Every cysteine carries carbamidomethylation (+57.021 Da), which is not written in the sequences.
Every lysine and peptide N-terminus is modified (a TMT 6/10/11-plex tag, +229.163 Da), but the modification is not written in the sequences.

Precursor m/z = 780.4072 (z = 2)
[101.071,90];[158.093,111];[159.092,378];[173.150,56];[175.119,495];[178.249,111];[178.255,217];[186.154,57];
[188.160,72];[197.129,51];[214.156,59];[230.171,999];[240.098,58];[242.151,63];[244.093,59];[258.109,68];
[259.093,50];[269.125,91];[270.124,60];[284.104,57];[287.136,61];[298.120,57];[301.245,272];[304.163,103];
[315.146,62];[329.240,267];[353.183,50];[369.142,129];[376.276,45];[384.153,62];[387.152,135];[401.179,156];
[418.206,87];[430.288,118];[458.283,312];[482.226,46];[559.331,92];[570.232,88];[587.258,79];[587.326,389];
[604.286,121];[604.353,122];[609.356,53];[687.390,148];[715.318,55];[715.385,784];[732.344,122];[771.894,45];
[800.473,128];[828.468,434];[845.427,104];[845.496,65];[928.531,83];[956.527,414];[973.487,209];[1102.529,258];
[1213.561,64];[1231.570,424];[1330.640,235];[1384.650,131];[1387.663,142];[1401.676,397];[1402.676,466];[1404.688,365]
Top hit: VEEQIQWNER - 0.99
Modifications: only the fixed ones
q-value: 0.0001
Source protein: Putative ATP-dependent helicase (Dhaf_4009, B8FT03)
Protein positions: 251-260
Organism: Desulfitobacterium hafniense
Neutral mass: 1558.800 Da
Residues the ladder does not order: none
Fragment matches: 101.071 imm. Q; 158.093 y1-NH3; 159.092 imm. W; 175.119 y1; 214.156 internal-QI-CO; 230.171 intact tag; 240.098 internal-EQ-H2O; 242.151 internal-QI; 244.093 internal-NE; 258.109 internal-EQ; 259.093 internal-EE; 287.136 y2-NH3; 301.245 a1; 304.163 y2; 315.146 internal-QW; 329.240 b1; 369.142 internal-EEQ-H2O; 387.152 internal-EEQ; 401.179 y3-NH3; 418.206 y3; 430.288 a2; 458.283 b2; 559.331 a3; 587.258 y4-NH3; 587.326 b3; 604.286 y4; 687.390 a4; 715.318 y5-NH3; 715.385 b4; 732.344 y5; 771.894 precursor-NH3++; 800.473 a5; 828.468 b5; 845.427 y6; 928.531 a6; 956.527 b6; 973.487 y7; 1102.529 y8; 1213.561 y9-H2O; 1231.570 y9

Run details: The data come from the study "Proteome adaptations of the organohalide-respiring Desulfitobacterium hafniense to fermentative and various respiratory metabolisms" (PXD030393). The sample was prepared from Desulfitobacterium hafniense DCB-2. Experimental condition: strain: DCB-2; material: cells; extract: OFF-Gel peptide fraction; fraction: 01. The enzyme used for digestion was trypsin. MS instrument: Orbitrap Fusion Lumos | fragmentation: HCD.